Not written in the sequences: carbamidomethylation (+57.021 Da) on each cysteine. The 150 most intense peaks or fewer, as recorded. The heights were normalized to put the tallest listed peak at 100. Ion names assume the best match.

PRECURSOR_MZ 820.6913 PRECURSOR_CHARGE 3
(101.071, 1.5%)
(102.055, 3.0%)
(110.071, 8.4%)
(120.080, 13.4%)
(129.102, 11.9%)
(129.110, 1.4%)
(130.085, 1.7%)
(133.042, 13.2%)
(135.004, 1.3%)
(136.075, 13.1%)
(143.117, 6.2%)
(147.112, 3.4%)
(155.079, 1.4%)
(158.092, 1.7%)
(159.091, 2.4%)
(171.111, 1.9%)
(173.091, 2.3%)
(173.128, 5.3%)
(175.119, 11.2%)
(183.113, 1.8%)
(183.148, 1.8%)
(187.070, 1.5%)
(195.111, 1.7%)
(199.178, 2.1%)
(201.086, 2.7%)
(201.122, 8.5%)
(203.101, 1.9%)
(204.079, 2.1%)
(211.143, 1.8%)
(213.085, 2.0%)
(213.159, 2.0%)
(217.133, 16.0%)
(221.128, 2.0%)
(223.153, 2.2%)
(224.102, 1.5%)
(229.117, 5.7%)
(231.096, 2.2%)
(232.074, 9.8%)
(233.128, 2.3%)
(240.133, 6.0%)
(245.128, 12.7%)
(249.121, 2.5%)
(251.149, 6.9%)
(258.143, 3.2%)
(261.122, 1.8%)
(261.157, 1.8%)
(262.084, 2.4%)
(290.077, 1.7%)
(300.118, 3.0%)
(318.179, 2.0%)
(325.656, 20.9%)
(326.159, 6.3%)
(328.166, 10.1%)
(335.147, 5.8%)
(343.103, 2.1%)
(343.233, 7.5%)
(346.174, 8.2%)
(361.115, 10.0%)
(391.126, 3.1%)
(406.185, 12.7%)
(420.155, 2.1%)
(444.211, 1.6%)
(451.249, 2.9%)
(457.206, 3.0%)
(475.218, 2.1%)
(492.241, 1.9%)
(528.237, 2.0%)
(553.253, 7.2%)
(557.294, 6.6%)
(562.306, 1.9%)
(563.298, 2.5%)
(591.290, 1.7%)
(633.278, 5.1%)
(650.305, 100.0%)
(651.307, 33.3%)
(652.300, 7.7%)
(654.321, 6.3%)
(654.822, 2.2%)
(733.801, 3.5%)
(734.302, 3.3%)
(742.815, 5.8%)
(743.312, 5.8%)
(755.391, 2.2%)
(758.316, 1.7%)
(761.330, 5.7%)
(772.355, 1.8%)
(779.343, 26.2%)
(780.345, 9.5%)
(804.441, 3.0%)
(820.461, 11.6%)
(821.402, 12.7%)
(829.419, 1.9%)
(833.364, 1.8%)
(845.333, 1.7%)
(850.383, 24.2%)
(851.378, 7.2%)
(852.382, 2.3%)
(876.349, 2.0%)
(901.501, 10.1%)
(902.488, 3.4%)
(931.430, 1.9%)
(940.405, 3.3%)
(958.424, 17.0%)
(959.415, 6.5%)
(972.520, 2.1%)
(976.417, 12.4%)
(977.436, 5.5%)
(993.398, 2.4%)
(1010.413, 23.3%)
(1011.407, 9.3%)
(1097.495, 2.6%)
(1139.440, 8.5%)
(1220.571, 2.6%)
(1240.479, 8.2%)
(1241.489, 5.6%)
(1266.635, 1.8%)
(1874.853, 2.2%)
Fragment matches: 175.12 [y1] | 335.15 [y2] | 406.19 [y3] | 553.25 [y4] | 650.31 [y5] | 325.66 [y5(2+)] | 779.34 [y6] | 850.38 [y7] | 1010.41 [y8] | 742.82 [y12(2+)] | 201.12 [b2] | 258.14 [b3] | 557.29 [b6] | 158.09 [y1-17] | 633.28 [y5-17] | 761.33 [y6-18] | 833.36 [y7-17] | 183.11 [b2-18] | 240.13 [b3-18] | 958.42 [b10-18] | 173.13 [a2] | 143.12 [internal GL-28] | 171.11 [internal GL] | 173.09 [internal AE-28] | 187.07 [internal GE] | 201.09 [internal AE] | 203.10 [internal ET-28] | 204.08 [internal CA-28] | 213.09 [internal ET-18] | 217.13 [internal PF-28] | 221.13 [internal FT-28] | 231.10 [internal ET] | 232.07 [internal CA] | 245.13 [internal PF] | 249.12 [internal FT] | 262.08 [internal TC] | 290.08 [internal EC] | 328.17 [internal TPF-18] | 343.10 [internal ECA-18] | 346.17 [internal TPF] | 361.12 [internal ECA] | 391.13 [internal ETC] | 420.16 [internal TCGT] | 475.22 [internal PFTE] | 102.06 [Imm-E] | 120.08 [Imm-F] | 133.04 [Imm-C(cam)] | 326.16 [y5(2+) iso1] | 651.31 [y5 iso1] | 743.31 [y12(2+) iso1] | 780.35 [y6 iso1]
Possible peptides:
1) LSGLGETCGTPFTECAEPFACR - almost certain
PTMs: only the fixed ones
Elemental formula: C103H158N28O36S3
Precursor error: -1.4 ppm
Explained intensity: 65%
Bonds covered: 12 of 21
Protein match: Dd-gdcA protein (Dd-gdcA, Q8STF9)
Residues: 71-92
Stretches of unproven order: L1-S2, L4-E6, T7-T10, P11-E14

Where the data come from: The study's record names Dictyostelium discoideum and Salmonella enterica subsp. enterica serovar Typhimurium str. 14028S. Experimental condition: fraction: gel slice 7. Digestion: trypsin. Recorded with HCD fragmentation (instrument: Q Exactive).